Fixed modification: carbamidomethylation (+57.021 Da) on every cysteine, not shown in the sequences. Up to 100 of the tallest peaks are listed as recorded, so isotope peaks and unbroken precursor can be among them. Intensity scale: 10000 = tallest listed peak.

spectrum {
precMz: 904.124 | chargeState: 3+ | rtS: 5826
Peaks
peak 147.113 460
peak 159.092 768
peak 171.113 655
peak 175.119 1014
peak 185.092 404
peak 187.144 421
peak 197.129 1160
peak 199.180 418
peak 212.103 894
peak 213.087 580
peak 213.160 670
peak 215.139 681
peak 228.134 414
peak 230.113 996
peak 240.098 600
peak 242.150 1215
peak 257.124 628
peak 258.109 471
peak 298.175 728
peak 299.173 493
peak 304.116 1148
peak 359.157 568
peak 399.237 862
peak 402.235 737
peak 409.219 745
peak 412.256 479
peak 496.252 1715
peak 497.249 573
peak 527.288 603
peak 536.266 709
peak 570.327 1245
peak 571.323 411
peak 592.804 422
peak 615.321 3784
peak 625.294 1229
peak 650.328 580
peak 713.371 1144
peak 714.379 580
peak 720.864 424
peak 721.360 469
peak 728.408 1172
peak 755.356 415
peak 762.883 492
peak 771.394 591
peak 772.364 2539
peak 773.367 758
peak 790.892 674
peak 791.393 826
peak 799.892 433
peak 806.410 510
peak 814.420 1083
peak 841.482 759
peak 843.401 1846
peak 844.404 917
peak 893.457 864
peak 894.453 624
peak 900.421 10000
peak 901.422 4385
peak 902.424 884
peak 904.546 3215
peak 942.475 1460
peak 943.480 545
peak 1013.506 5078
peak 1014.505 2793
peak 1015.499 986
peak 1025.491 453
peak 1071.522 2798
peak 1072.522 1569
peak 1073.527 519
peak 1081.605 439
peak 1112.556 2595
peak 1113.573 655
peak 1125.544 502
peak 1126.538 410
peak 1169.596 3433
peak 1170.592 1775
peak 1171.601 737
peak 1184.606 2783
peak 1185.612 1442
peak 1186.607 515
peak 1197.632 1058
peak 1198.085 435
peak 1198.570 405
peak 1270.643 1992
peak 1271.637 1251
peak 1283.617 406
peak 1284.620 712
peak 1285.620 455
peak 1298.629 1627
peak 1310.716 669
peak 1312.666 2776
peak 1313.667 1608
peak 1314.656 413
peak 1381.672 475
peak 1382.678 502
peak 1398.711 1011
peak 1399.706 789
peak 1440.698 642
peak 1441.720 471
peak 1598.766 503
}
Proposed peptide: RLEQWTQELQQTGVLGAFESSFR
Probability correct: 99%
Bonds covered: 19 of 22 | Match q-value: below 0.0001 | Source protein: Laminin subunit beta-2 (LAMB2, E1BDK6) | Location: 1214-1236 | Species: Bos taurus | Neutral mass: 2709.350 Da
Identified fragments: 159.092 W immonium, 171.113 LG internal, 175.119 y1, 212.103 TQ-H2O internal, 213.160 VL internal, 230.113 TQ internal, 240.098 EQ-H2O internal, 242.150 LQ internal, 257.124 QQ internal, 258.109 EQ internal, 304.116 ESS internal, 359.157 TQE internal, 399.237 b3, 409.219 y3, 496.252 y4, 527.288 b4, 536.266 b8²⁺, 592.804 b9²⁺, 625.294 y5, 713.371 b5, 714.379 b5 isotope, 720.864 b11²⁺, 721.360 b11²⁺ isotope, 762.883 b12-NH3²⁺, 771.394 b12²⁺, 772.364 y6, 773.367 y6 isotope, 790.892 b13-H2O²⁺, 791.393 b13-NH3²⁺, 799.892 b13²⁺, 814.420 b6, 843.401 y7, 844.404 y7 isotope, 900.421 y8, 901.422 y8 isotope, 902.424 y8 2nd isotope, 942.475 b7, 943.480 b7 isotope, 1013.506 y9, 1014.505 y9 isotope, 1015.499 y9 2nd isotope, 1071.522 b8, 1072.522 b8 isotope, 1073.527 b8 2nd isotope, 1112.556 y10, 1169.596 y11, 1170.592 y11 isotope, 1171.601 y11 2nd isotope, 1184.606 b9, 1185.612 b9 isotope, 1186.607 b9 2nd isotope, 1270.643 y12, 1271.637 y12 isotope, 1312.666 b10, 1313.667 b10 isotope, 1381.672 y13-NH3, 1398.711 y13, 1399.706 y13 isotope
Apparently also in the isolation window: LTTPTYGDLNHLVSATMSGVTTCLR/3 at m/z 903.45, with 215.139 b2, 650.328 y5, 893.457 y8, 1125.544 y10, 1382.678 y13

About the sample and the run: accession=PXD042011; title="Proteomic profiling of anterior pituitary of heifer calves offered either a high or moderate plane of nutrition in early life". This sample is of Bos taurus origin. Sample details: material: anterior pituitary; time: 21 weeks of age. Enzyme: trypsin. Instrument and fragmentation method: Q Exactive HF, HCD.